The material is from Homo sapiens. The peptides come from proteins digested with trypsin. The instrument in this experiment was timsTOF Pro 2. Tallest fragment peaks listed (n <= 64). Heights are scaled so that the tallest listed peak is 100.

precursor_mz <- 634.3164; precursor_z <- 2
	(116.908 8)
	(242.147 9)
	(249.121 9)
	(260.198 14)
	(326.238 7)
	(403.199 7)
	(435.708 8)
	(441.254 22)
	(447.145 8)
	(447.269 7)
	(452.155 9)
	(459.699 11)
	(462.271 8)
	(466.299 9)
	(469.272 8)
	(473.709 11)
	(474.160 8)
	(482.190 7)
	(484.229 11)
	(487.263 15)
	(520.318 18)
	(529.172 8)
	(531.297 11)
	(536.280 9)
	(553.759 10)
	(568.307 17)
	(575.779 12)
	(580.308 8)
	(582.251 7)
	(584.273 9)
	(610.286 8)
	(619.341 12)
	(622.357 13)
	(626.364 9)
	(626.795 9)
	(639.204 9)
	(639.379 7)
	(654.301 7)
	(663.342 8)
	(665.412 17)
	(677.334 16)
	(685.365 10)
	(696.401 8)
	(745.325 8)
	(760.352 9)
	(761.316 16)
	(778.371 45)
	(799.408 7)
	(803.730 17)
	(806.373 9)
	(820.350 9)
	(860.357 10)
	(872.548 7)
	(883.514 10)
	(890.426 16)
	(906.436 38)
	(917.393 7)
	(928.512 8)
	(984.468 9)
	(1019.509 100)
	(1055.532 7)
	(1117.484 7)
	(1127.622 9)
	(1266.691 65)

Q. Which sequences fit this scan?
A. TFLQDNSW[+15.9949]IK
ID confidence: 0.90
Runners-up: nothing close

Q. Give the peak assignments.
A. b_2 (249.121) | y_2 (260.198) | internal SW[+15.9949]I (403.199) | y_3 (462.271) | y_4-H2O (531.297) | y_5 (663.342) | y_6-H2O (760.352) | y_6 (778.371) | b_7 (806.373) | y_7 (906.436) | y_8 (1019.509)

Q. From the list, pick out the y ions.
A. y2, y3, y5, y6, y7 and y8.